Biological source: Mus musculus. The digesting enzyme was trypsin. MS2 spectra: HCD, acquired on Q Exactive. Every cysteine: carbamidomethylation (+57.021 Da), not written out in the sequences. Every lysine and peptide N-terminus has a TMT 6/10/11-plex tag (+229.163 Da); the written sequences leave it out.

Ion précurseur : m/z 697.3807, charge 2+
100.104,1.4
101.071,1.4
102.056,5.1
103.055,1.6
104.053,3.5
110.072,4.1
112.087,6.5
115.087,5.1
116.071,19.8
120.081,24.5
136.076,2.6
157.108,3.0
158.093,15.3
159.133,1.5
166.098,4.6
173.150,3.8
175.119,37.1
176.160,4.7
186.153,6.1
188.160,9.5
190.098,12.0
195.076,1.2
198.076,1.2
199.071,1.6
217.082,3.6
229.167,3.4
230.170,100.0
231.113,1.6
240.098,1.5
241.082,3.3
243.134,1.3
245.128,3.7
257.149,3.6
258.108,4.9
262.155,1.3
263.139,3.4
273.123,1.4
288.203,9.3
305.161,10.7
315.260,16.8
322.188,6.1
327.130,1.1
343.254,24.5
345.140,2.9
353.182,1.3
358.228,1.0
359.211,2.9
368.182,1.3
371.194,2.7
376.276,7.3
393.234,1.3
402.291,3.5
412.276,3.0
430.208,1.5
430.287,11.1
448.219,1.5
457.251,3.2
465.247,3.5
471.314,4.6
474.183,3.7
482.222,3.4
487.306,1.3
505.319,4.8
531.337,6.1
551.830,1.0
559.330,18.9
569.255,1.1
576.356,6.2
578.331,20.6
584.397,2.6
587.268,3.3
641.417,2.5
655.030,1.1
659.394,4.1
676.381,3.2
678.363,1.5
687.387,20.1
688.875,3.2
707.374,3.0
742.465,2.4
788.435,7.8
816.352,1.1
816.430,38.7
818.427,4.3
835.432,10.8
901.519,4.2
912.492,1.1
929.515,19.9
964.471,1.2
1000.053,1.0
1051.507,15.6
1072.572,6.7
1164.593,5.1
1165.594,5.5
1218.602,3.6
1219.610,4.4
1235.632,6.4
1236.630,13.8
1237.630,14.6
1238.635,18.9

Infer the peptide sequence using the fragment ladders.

The neutral mass of the precursor (m/z 697.3807, 2+) is 1392.747 Da.

Starting from water plus a proton (19.018), the y series reads from the C-terminus:
y1 175.119: +156.101 = R
y2 322.188: +147.069 = F
y3 465.247: +143.059 = E(+14.02)
y4 578.331: +113.084 = L/I
y5 707.374: +129.043 = E
y6 835.432: +128.058 = Q
y7 964.471: +129.039 = E
y8 1051.507: +87.036 = S
The last y ion falls 342.25 short of MH+, which corresponds to L/I with the terminal +229.16

b ions in order from the N-terminus, measured from a proton (1.007):
b1 343.254: +342.247 = L/I with the terminal +229.16
b2 430.287: +87.033 = S
b3 559.330: +129.043 = E
b4 687.387: +128.057 = Q
b5 816.430: +129.043 = E
b6 929.515: +113.085 = L/I
b7 1072.572: +143.057 = E(+14.02)
What remains between the final b ion and the whole peptide (MH+, less water)? 303.17 = perhaps F + R (order unknown)

We match the spectrum to LSEQELE(me)FR, calculated mass 1392.745 Da. The ladders do not distinguish L from I.

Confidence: highly likely
Ions assigned: Imm-Q at 101.071; Imm-E at 102.056; Imm-R-NH3 at 112.087; Imm-F at 120.081; y(1)-H2O at 157.108; y(1)-NH3 at 158.093; y(1) at 175.119; internal SE-H2O at 199.071; internal SE at 217.082; intact tag at 230.170; internal EQ-H2O at 240.098; internal EL at 243.134; internal LE(me) at 257.149; internal EQ at 258.108; y(2)-NH3 at 305.161; a(1) at 315.260; y(2) at 322.188; internal SEQ-H2O at 327.130; b(1) at 343.254; internal SEQ at 345.140; internal QEL-H2O at 353.182; internal QEL at 371.194; a(2) at 402.291; b(2)-H2O at 412.276; b(2) at 430.287; y(3)-NH3 at 448.219; y(3) at 465.247; internal SEQE at 474.183; a(3) at 531.337; b(3) at 559.330; y(4) at 578.331; a(4) at 659.394; b(4) at 687.387; y(5) at 707.374; a(5) at 788.435; b(5) at 816.430; y(6) at 835.432; a(6) at 901.519; b(6)-NH3 at 912.492; b(6) at 929.515; y(7) at 964.471; y(8) at 1051.507; b(7) at 1072.572